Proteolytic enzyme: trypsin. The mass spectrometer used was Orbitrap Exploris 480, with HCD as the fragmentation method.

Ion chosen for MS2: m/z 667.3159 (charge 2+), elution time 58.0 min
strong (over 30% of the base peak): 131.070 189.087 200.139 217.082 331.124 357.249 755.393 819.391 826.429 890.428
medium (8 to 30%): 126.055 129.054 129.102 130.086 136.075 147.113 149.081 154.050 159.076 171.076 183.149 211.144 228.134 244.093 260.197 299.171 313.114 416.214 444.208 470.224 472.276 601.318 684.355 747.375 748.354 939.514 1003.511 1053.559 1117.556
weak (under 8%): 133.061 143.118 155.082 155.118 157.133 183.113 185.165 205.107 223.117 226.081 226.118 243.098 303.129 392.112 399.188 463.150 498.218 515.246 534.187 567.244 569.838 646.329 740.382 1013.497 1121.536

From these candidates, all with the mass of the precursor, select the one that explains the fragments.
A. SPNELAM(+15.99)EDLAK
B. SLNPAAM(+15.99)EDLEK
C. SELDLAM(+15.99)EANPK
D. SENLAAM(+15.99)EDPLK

Answer D: SENLAAM(+15.99)EDPLK.

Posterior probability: 0.99
Ion assignments: 890.428 y8; 217.082 b2; 357.249 y3; 826.429 y8-CH4SO; 331.124 b3; 819.391 y7; 189.087 a2; 755.393 y7-CH4SO; 200.139 internal NL-CO; 147.113 y1; 748.354 y6; 228.134 internal NL; 939.514 y9-CH4SO; 1053.559 y10-CH4SO; 1003.511 y9; 129.102 y1-H2O; 472.276 y4; 244.093 internal EN; 1117.556 y10; 684.355 y6-CH4SO; 601.318 y5; 444.208 b4; 130.086 y1-NH3; 313.114 b3-H2O; 416.214 a4; 211.144 internal PL; 183.149 internal PL-CO; 260.197 y2; 299.171 internal NLA; 463.150 internal AM(+15.99)ED; 226.081 internal EN-H2O; 303.129 a3; 515.246 b5; 392.112 internal M(+15.99)ED; 498.218 b5-NH3